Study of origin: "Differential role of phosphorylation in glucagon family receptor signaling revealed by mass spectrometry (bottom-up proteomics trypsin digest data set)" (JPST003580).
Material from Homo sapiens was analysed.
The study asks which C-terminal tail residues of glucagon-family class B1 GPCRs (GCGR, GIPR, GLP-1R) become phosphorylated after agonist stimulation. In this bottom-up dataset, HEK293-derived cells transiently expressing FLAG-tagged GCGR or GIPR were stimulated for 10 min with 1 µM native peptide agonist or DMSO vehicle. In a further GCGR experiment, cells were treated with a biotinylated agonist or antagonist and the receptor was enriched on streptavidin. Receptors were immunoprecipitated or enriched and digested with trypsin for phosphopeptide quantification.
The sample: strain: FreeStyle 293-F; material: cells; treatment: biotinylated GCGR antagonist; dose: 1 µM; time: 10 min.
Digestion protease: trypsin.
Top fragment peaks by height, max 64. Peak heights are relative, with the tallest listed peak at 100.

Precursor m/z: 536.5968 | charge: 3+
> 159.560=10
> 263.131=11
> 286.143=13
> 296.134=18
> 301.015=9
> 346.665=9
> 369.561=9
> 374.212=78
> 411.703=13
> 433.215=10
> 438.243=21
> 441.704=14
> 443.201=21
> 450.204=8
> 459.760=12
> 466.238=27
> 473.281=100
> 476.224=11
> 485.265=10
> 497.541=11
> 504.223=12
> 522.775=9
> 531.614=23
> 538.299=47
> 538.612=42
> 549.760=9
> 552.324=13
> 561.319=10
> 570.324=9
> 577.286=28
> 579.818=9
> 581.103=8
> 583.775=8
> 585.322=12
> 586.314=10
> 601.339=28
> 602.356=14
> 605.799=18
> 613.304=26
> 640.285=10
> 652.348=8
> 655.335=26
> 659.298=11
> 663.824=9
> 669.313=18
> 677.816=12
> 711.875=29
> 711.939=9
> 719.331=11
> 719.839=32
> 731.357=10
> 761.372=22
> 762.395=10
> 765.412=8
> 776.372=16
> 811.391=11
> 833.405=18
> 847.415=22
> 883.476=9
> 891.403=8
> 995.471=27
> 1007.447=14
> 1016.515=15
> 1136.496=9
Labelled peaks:
ion	m/z
y3	374.212
y4	473.281
y5	601.339
y6	761.372
y8	995.471
y12++	719.331
b4	466.238
b5	613.304
b6	776.372
b7	847.415
b8	1007.447
b8++	504.223
a4	438.243
int TGH	296.134
int TGHF	443.201
Match: [Carbamidomethyl]-ITGHFYAC[Carbamidomethyl]QVAQR (confidence 75%) or ITGH[Carbamidomethyl]FYAC[Carbamidomethyl]QVAQR (confidence 10%) or something unlisted (confidence 15%)
Positional isomers that this scan does not fully resolve.
Source protein: Insulin-like growth factor 2 mRNA-binding protein 3 (IGF2BP3, O00425); Protein's organism: Homo sapiens; Precursor neutral mass: 1606.769 Da